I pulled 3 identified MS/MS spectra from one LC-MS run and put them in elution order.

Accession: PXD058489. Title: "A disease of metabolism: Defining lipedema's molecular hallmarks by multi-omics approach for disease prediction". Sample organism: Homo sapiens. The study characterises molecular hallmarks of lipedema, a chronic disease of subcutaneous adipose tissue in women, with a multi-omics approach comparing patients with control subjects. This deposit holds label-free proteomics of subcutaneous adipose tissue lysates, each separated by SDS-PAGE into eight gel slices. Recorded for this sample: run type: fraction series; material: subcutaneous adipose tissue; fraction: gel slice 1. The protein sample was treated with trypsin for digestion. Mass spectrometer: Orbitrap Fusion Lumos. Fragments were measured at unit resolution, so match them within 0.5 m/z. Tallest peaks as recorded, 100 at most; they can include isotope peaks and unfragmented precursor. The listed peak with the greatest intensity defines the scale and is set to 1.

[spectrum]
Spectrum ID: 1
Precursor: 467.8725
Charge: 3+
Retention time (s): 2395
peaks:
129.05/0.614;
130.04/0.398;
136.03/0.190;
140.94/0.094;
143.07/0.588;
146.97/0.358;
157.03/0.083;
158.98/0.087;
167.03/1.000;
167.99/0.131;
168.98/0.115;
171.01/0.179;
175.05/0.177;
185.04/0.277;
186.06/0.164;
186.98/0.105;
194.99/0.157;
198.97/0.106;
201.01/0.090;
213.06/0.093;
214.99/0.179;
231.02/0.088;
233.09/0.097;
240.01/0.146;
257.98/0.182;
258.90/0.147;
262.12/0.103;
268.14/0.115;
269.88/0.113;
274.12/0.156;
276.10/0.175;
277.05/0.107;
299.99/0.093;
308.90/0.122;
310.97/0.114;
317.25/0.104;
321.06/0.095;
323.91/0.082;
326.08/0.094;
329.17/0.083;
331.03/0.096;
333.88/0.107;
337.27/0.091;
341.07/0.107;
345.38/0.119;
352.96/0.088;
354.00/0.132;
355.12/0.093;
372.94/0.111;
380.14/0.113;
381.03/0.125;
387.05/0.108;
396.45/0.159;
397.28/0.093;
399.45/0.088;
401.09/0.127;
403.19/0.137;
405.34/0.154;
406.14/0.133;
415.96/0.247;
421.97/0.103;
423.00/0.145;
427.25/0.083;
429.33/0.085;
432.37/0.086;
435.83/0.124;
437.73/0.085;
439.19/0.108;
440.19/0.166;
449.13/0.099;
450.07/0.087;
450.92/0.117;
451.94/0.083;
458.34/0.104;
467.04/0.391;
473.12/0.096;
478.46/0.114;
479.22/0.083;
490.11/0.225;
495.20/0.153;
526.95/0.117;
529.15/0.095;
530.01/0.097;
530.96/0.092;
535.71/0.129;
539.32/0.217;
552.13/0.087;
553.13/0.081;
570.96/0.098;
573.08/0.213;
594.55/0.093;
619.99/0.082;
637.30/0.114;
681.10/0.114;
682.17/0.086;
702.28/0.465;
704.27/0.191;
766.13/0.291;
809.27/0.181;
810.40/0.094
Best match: EMANM(ox)KEEFEK
Confidence: probable
Could also be: EM(ox)ANMKEEFEK [outside chance]
Chemical formula: C58H92N14O22S2; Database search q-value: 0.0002
Interpreted peaks (best match): 129.05 is y1-H2O; 146.97 is y1; 276.10 is y2; 341.07 is y5++; 405.34 is y6++; 423.00 is y3; 490.11 is b8++; 535.71 is y8++; 552.13 is y4; 681.10 is y5; 809.27 is y6; 810.40 is y6 M+1

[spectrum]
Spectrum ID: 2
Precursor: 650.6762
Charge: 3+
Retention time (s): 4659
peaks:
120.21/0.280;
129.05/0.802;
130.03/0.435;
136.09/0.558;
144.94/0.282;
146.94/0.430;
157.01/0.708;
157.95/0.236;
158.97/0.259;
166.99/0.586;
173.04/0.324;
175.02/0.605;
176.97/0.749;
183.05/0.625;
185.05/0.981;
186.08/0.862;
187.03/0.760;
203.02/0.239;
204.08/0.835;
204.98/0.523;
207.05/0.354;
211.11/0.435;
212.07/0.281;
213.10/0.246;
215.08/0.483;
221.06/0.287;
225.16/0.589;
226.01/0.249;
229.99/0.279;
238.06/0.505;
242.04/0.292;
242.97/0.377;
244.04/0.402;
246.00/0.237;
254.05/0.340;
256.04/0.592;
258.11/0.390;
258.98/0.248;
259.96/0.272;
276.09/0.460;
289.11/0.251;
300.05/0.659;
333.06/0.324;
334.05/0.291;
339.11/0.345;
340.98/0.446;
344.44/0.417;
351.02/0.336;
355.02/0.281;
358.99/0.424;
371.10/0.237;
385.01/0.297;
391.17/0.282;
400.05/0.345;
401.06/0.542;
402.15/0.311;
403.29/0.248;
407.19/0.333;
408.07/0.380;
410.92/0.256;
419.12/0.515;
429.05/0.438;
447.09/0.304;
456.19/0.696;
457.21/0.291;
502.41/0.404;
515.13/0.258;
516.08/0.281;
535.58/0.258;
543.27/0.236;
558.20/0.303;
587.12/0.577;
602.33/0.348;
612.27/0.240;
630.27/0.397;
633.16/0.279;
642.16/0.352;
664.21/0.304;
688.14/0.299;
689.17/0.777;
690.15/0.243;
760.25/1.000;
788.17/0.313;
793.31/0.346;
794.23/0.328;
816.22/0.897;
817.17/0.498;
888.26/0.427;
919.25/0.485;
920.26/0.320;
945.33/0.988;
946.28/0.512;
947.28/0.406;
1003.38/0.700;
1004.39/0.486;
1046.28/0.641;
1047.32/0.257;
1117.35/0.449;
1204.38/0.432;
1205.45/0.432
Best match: RSSQGATQMPLYSSPIVK
Confidence: secure
Could also be: -
Chemical formula: C84H140N24O27S; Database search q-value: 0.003; From protein: Hormone-sensitive lipase (LIPE, Q05469); Protein's organism: Homo sapiens
Interpreted peaks: 129.05 is a1 or y1-H2O; 136.09 is imm. Y; 146.94 is y1; 229.99 is b4++; 244.04 is b2; 246.00 is y2; 358.99 is y3; 456.19 is y4; 457.21 is y4 M+1; 502.41 is y9++; 516.08 is b5; 543.27 is y5; 587.12 is b6; 612.27 is y6-H2O; 630.27 is y6; 688.14 is b7; 793.31 is y7; 816.22 is b8; 817.17 is b8 M+1; 1003.38 is y9; 1004.39 is y9 M+1

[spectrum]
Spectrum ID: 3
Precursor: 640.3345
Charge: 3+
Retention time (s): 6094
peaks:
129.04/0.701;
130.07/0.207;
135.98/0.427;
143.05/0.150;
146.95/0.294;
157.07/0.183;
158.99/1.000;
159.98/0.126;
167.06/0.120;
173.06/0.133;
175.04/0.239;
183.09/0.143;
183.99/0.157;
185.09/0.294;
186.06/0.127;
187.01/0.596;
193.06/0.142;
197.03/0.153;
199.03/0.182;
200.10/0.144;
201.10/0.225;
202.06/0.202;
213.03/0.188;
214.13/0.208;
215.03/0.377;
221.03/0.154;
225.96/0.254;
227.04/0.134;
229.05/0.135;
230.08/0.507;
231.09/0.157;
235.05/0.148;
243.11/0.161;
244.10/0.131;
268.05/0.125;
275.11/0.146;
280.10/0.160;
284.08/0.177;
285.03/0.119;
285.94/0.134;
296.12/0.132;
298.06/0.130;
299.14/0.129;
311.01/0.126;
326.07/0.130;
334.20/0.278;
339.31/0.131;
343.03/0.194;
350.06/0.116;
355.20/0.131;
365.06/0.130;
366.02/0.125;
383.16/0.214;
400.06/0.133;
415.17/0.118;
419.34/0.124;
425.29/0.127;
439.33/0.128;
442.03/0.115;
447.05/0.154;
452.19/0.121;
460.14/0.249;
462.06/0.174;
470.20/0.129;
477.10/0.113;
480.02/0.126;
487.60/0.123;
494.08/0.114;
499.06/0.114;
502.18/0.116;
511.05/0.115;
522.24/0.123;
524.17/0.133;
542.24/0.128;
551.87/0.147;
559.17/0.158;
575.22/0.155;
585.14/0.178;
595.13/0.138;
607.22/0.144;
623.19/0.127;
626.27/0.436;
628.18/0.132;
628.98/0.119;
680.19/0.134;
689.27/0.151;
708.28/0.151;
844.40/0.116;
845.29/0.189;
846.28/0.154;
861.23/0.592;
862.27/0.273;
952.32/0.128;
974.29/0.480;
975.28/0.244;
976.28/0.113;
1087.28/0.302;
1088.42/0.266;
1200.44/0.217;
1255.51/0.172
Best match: NDLGVGYLLIGDNDNAKK
Confidence: secure
Could also be: -
Chemical formula: C83H135N23O29; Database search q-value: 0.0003; From protein: Aspartyl/asparaginyl beta-hydroxylase (ASPH, Q12797); Protein's organism: Homo sapiens
Interpreted peaks: 129.04 is y1-H2O; 135.98 is imm. Y; 146.95 is y1; 230.08 is b2; 275.11 is y2; 343.03 is b3; 400.06 is b4; 460.14 is y4; 487.60 is y9++; 499.06 is b5; 575.22 is y5; 689.27 is y6; 845.29 is y16++; 861.23 is y8; 862.27 is y8 M+1; 974.29 is y9; 975.28 is y9 M+1; 1087.28 is y10; 1200.44 is y11